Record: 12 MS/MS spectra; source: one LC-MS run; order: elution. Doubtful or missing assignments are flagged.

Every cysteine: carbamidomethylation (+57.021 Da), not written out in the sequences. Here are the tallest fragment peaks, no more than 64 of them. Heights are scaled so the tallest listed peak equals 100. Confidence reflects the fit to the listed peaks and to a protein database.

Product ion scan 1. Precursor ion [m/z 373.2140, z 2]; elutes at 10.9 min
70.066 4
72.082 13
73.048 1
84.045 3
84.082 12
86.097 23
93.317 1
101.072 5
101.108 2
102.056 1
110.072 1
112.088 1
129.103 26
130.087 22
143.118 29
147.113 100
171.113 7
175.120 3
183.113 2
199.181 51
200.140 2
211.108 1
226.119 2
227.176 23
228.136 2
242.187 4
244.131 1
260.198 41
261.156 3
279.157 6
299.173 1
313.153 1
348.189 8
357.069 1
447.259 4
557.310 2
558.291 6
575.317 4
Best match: AVQVSNK
Probability correct: 98%
Also possible: none
Precursor mass error: +0.6 ppm | Species: Homo sapiens | Order taken from the database: A1-V2
Peak annotations: 147.113 is y1; 261.156 is y2; 348.189 is y3; 447.259 is y4; 575.317 is y5; 171.113 is b2; 299.173 is b3; 129.103 is y1-H2O; 130.087 is y1-NH3; 244.131 is y2-NH3; 557.310 is y5-H2O; 558.291 is y5-NH3; 279.157 is y5-H2O²⁺; 143.118 is a2; 200.140 is internal VQ-CO; 228.136 is internal VQ; 72.082 is imm V; 84.045 is imm Q-NH3; 84.082 is imm K-NH3; 101.072 is imm Q; 101.108 is imm K

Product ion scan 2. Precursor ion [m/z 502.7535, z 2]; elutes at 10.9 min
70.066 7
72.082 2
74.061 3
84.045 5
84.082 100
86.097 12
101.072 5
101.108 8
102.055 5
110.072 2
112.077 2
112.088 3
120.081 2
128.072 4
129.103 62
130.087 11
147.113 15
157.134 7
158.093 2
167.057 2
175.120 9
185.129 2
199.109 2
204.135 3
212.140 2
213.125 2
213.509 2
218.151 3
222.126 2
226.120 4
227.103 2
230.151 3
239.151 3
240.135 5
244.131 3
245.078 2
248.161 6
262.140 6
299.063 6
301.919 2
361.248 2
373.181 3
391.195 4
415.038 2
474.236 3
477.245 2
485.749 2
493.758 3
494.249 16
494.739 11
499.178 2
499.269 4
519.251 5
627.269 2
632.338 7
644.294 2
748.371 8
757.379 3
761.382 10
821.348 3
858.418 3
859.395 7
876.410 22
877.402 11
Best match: KDELQSER
Probability correct: 99%
Also possible: none
Precursor mass error: -1.0 ppm | Species: Homo sapiens | Order taken from the database: S6-E7
Peak annotations: 175.120 is y1; 391.195 is y3; 519.251 is y4; 632.338 is y5; 761.382 is y6; 876.410 is y7; 244.131 is b2; 158.093 is y1-NH3; 373.181 is y3-H2O; 226.120 is b2-H2O; 227.103 is b2-NH3; 101.108 is a1; 84.045 is imm E-H2O; 84.082 is imm K-NH3; 86.097 is imm L/I; 101.072 is imm Q; 102.055 is imm E; 112.088 is imm R-NH3
Another precursor seems to contribute: KQEEELTK, charge 2, m/z 502.77; its peaks: 147.113 is y1; 248.161 is y2; 361.248 is y3; 644.294 is b5; 748.371 is y6; 757.379 is b6; 858.418 is b7

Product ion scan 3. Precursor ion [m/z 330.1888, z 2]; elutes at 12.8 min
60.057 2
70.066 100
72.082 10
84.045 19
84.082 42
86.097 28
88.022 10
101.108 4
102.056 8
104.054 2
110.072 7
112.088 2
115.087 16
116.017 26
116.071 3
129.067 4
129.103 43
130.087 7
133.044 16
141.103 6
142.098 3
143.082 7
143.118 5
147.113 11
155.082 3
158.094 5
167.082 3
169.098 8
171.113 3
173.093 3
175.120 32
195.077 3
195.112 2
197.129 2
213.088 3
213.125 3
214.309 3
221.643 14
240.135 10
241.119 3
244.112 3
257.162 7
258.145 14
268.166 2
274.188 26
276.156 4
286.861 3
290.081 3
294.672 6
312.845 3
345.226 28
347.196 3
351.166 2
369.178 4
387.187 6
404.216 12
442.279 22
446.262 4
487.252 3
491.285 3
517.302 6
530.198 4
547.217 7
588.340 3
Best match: AAAGIEK
Probability correct: 98%
Also possible: none
Precursor mass error: -2.9 ppm | Species: Homo sapiens | Order taken from the database: G4-I5
Peak annotations: 147.113 is y1; 276.156 is y2; 446.262 is y4; 517.302 is y5; 588.340 is y6; 294.672 is y6²⁺; 143.082 is b2; 129.103 is y1-H2O; 130.087 is y1-NH3; 258.145 is y2-H2O; 115.087 is a2; 84.045 is imm E-H2O; 84.082 is imm K-NH3; 86.097 is imm L/I; 101.108 is imm K; 102.056 is imm E

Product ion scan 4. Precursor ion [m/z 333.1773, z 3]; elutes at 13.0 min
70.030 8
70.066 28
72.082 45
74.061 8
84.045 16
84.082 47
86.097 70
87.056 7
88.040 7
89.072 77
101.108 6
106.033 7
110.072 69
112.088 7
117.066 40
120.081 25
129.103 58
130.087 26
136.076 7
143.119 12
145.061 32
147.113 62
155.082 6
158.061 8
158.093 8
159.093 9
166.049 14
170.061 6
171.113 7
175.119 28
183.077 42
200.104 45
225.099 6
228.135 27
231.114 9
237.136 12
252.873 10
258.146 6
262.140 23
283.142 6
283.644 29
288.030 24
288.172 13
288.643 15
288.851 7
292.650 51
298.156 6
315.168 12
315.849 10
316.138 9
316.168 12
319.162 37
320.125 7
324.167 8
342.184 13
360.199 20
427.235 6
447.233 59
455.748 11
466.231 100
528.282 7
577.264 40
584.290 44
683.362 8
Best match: SGGLVHSGGAR
Probability correct: 90%
Also possible: none
Precursor mass error: -0.0 ppm | Order taken from the database: G3-L4, G8-A10
Peak annotations: 175.119 is y1; 360.199 is y4; 447.233 is y5; 584.290 is y6; 292.650 is y6²⁺; 683.362 is y7; 342.184 is y7²⁺; 427.235 is y9²⁺; 455.748 is y10²⁺; 145.061 is b2; 315.168 is b4; 158.093 is y1-NH3; 283.644 is y6-H2O²⁺; 117.066 is a2; 228.135 is internal GGL; 324.167 is internal VHS; 72.082 is imm V; 86.097 is imm L/I; 110.072 is imm H; 112.088 is imm R-NH3

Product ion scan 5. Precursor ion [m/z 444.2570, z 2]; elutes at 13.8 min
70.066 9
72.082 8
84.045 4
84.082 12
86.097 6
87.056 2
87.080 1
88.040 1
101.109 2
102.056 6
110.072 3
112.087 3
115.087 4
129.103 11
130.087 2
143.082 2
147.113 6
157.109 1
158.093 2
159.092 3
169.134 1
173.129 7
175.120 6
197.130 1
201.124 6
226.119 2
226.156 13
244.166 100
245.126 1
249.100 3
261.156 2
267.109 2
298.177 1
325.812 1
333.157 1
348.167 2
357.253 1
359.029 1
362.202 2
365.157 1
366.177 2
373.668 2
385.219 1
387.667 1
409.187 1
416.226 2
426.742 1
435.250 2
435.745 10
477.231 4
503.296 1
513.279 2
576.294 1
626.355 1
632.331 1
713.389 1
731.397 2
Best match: RVEQLSR
Probability correct: 98%
Also possible: none
Precursor mass error: +1.1 ppm | Species: Homo sapiens | Order taken from the database: none
Peak annotations: 175.120 is y1; 503.296 is y4; 632.331 is y5; 731.397 is y6; 385.219 is b3; 513.279 is b4; 626.355 is b5; 713.389 is b6; 157.109 is y1-H2O; 158.093 is y1-NH3; 245.126 is y2-NH3; 435.250 is prec-H2O²⁺; 435.745 is prec-NH3²⁺; 72.082 is imm V; 84.045 is imm E-H2O; 86.097 is imm L/I; 102.056 is imm E; 112.087 is imm R-NH3
Another precursor seems to contribute: EHVM[Oxidation]NEVDTNK, charge 3, m/z 444.54; its peaks: 147.113 is y1; 261.156 is y2; 267.109 is b2; 362.202 is y3; 366.177 is b3; 477.231 is y4; 576.294 is y5

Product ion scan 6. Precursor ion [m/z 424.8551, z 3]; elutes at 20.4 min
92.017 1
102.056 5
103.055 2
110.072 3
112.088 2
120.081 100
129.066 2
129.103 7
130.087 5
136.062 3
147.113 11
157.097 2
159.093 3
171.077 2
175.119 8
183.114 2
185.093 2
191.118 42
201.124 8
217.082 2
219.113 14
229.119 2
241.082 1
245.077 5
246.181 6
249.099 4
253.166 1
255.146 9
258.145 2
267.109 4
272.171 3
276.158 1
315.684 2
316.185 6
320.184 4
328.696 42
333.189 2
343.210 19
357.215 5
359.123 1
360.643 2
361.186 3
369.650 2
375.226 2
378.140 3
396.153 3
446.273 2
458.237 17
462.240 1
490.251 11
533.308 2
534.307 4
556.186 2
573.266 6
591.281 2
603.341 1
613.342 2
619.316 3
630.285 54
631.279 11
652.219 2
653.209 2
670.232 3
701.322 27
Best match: EHECNIDEVK
Probability correct: 90%
Also possible: none
Precursor mass error: -1.4 ppm | Species: Homo sapiens | Order taken from the database: E1-H2
Peak annotations: 147.113 is y1; 246.181 is y2; 375.226 is y3; 490.251 is y4; 603.341 is y5; 267.109 is b2; 396.153 is b3; 556.186 is b4; 670.232 is b5; 129.103 is y1-H2O; 130.087 is y1-NH3; 357.215 is y3-H2O; 249.099 is b2-H2O; 378.140 is b3-H2O; 652.219 is b5-H2O; 653.209 is b5-NH3; 102.056 is a1; 110.072 is imm H

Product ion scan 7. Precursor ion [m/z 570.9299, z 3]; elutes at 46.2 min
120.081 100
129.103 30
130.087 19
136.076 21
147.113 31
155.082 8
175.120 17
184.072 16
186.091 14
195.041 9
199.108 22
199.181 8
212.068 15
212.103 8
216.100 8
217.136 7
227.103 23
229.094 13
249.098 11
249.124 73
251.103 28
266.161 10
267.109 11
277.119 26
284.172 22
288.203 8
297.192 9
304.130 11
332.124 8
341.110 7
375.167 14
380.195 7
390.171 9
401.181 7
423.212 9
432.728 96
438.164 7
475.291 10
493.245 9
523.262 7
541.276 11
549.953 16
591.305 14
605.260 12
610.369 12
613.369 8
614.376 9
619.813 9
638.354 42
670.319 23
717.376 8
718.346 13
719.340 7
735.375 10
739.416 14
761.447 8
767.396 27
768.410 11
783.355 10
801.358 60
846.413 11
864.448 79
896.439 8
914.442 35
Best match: NNEDGPGLIMEEQHK
Probability correct: 99%
Also possible: none
Precursor mass error: -0.0 ppm | Order taken from the database: E3-D4, P6-L8, E12-Q13
Peak annotations: 147.113 is y1; 284.172 is y2; 541.276 is y4; 670.319 is y5; 801.358 is y6; 401.181 is y6²⁺; 914.442 is y7; 591.305 is y10²⁺; 619.813 is y11²⁺; 229.094 is b2; 129.103 is y1-H2O; 130.087 is y1-NH3; 266.161 is y2-H2O; 523.262 is y4-H2O; 783.355 is y6-H2O; 896.439 is y7-H2O; 212.068 is b2-NH3; 341.110 is b3-NH3; 212.103 is internal GPG
Another precursor seems to contribute: FEPEYSQIK, charge 2, m/z 570.78; its peaks: 277.119 is b2; 475.291 is y4; 638.354 is y5; 767.396 is y6; 864.448 is y7

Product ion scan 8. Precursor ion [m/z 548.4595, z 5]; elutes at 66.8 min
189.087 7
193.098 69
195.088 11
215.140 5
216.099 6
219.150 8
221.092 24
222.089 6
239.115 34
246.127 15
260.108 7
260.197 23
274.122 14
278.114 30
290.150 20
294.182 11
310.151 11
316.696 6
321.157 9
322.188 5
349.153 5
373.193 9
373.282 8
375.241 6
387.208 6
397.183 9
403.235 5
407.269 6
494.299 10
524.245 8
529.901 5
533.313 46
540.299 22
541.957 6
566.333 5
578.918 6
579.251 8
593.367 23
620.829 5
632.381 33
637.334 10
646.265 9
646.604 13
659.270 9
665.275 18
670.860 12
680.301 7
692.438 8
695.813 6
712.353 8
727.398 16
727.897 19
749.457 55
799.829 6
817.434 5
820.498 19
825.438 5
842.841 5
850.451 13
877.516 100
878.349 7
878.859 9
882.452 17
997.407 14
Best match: THASPADLCHYHSQESDGLVCLLK
Probability correct: 99%
Also possible: none
Precursor mass error: +0.8 ppm | Species: Homo sapiens | Order taken from the database: T1-H2, P5-D7, L8-E15, S16-D17, L23-K24
Peak annotations: 260.197 is y2; 373.282 is y3; 533.313 is y4; 632.381 is y5; 316.696 is y5²⁺; 239.115 is b2; 310.151 is b3; 397.183 is b4; 680.301 is b7; 578.918 is b15³⁺; 646.265 is b17³⁺; 997.407 is b18²⁺; 665.275 is b18³⁺; 373.193 is internal LVC; 387.208 is internal CLL; 579.251 is b15³⁺+i; 646.604 is b17³⁺+i
Another precursor seems to contribute: GYGAGVVTVFK, charge 2, m/z 549.30; its peaks: 221.092 is b2; 278.114 is b3; 294.182 is y2; 349.153 is b4; 494.299 is y4; 593.367 is y5; 692.438 is y6; 749.457 is y7; 820.498 is y8; 877.516 is y9

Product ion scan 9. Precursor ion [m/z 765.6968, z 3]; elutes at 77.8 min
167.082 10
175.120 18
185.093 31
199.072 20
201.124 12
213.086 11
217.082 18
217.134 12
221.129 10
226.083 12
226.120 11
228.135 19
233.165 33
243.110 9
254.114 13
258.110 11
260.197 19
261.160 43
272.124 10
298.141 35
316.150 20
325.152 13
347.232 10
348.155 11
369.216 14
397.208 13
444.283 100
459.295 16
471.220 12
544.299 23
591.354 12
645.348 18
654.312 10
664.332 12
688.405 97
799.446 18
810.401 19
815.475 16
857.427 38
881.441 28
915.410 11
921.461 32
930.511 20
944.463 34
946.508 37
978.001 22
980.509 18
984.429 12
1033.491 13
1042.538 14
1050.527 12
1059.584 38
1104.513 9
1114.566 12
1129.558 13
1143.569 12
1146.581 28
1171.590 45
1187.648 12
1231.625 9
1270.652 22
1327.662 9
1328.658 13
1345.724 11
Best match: ESVVQEENSFSENQPFPSLK
Probability correct: 99%
Also possible: none
Precursor mass error: -0.7 ppm | Species: Homo sapiens | Order taken from the database: E1-S2, V4-N8, S9-F10, S11-E12, N13-Q14, L19-K20
Peak annotations: 260.197 is y2; 347.232 is y3; 444.283 is y4; 591.354 is y5; 688.405 is y6; 930.511 is y8; 1146.581 is y10; 217.082 is b2; 316.150 is b3; 915.410 is b8; 799.446 is y7-NH3; 1129.558 is y10-NH3; 199.072 is b2-H2O; 298.141 is b3-H2O; 397.208 is b4-H2O; 654.312 is b6-H2O; 984.429 is b9-H2O
Another precursor seems to contribute: SPSAQLMEQVAQLK, charge 2, m/z 765.40; its peaks: 185.093 is b2; 272.124 is b3; 459.295 is y4; 471.220 is b5; 946.508 is y8; 1059.584 is y9; 1187.648 is y10; 1345.724 is y12

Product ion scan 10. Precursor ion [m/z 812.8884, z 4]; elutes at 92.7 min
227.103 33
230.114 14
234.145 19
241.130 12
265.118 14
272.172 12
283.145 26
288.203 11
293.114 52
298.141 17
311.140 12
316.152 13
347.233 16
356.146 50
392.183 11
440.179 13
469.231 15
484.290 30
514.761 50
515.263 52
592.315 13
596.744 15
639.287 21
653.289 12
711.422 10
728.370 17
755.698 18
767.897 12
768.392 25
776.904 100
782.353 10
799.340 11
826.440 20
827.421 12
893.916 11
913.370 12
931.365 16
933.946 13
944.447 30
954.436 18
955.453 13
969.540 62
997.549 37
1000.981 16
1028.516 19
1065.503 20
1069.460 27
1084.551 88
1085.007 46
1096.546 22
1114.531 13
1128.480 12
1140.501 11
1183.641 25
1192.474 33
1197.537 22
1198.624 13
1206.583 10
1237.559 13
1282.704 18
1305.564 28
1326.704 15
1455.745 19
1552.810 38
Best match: MGEDM[Oxidation]HTIGFGIYEVPEELSGQTNIHLSK
Probability correct: 70%
Also possible: M[Oxidation]GEDMHTIGFGIYEVPEELSGQTNIHLSK (confidence 15%)
Positional isomers that this scan does not fully resolve.
Species: Homo sapiens
Peak annotations (top candidate): 234.145 is y2; 347.233 is y3; 484.290 is y4; 711.422 is y6; 997.549 is y9; 1326.704 is y12; 1455.745 is y13; 728.370 is y13²⁺; 1552.810 is y14; 776.904 is y14²⁺; 826.440 is y15²⁺; 931.365 is b8; 1192.474 is b11; 596.744 is b11²⁺; 1305.564 is b12; 653.289 is b12²⁺; 799.340 is b14²⁺; 767.897 is y14-H2O²⁺; 768.392 is y14-NH3²⁺; 913.370 is b8-H2O; 1128.480 is b11-CH4SO; 356.146 is internal PEE; 392.183 is internal YEV; 469.231 is internal PEEL
Another precursor seems to contribute: TGAIVDVPVGEELLGR, charge 2, m/z 812.95; its peaks: 230.114 is b3; 969.540 is y9; 1183.641 is y11; 1282.704 is y12

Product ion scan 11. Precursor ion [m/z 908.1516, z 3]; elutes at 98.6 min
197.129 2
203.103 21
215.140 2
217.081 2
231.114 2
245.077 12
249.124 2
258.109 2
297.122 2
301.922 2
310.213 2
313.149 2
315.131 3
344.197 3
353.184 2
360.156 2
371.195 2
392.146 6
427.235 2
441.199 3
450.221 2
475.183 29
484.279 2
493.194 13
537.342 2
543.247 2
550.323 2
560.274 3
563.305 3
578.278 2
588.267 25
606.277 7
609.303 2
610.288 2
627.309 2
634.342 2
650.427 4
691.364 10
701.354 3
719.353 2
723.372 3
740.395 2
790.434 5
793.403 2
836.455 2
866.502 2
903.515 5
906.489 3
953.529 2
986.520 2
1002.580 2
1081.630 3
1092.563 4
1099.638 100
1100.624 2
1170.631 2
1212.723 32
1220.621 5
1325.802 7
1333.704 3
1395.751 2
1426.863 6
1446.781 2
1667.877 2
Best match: EANLQALIATGGDINAAIERLLGSQPS
Probability correct: 60%
Also possible: none
Peak annotations: 203.103 is y2; 986.520 is y9; 1170.631 is y11; 315.131 is b3; 627.309 is b6; 740.395 is b7; 313.149 is y3-H2O; 297.122 is b3-H2O; 609.303 is b6-H2O; 610.288 is b6-NH3; 723.372 is b7-NH3; 836.455 is b8-NH3

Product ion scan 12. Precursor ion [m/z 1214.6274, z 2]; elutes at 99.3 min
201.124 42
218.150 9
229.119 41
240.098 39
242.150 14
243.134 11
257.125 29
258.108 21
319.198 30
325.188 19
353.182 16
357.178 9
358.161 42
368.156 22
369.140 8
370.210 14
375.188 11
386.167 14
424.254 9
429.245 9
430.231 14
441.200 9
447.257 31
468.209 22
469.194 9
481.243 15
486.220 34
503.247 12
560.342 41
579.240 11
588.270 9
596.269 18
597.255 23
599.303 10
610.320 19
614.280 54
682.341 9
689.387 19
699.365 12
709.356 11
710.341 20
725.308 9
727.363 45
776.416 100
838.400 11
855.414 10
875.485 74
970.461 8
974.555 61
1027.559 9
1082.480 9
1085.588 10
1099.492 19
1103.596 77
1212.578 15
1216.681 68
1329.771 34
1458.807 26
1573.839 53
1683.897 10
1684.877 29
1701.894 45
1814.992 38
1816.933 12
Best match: DLEQQLQDELLEVVSELQTAK
Probability correct: 99%
Also possible: none
Precursor mass error: +0.9 ppm | Species: Homo sapiens | Order taken from the database: D1-L2, A20-K21
Peak annotations: 218.150 is y2; 319.198 is y3; 447.257 is y4; 560.342 is y5; 689.387 is y6; 776.416 is y7; 875.485 is y8; 974.555 is y9; 1103.596 is y10; 1216.681 is y11; 1329.771 is y12; 1458.807 is y13; 1573.839 is y14; 1701.894 is y15; 1814.992 is y16; 229.119 is b2; 358.161 is b3; 486.220 is b4; 614.280 is b5; 727.363 is b6; 855.414 is b7; 1099.492 is b9; 1212.578 is b10; 429.245 is y4-H2O; 430.231 is y4-NH3; 1085.588 is y10-H2O; 1683.897 is y15-H2O; 1684.877 is y15-NH3; 468.209 is b4-H2O; 469.194 is b4-NH3; 596.269 is b5-H2O; 597.255 is b5-NH3; 709.356 is b6-H2O; 710.341 is b6-NH3; 838.400 is b7-NH3; 201.124 is a2; 699.365 is a6; 240.098 is internal EQ-H2O; 242.150 is internal QL; 243.134 is internal LE; 257.125 is internal QQ; 258.108 is internal EQ; 357.178 is internal LQD; 368.156 is internal EQQ-H2O; 370.210 is internal QQL; 386.167 is internal EQQ

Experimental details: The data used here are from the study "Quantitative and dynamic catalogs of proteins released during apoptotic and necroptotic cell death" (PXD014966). The sample analysed here came from Homo sapiens. The study maps proteins released by human myeloid cells undergoing TNF-induced apoptosis or necroptosis using label-free proteomics in time-course experiments. These runs are total proteomes of cells treated with vehicle, a caspase inhibitor, or TNF plus a SMAC mimetic for 1 to 7 hours. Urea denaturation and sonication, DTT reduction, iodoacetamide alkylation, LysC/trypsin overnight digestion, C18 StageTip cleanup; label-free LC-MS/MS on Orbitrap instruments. Experimental condition: time: 7 h; method: label-free. Digestion: trypsin. Which fragmentation method? HCD.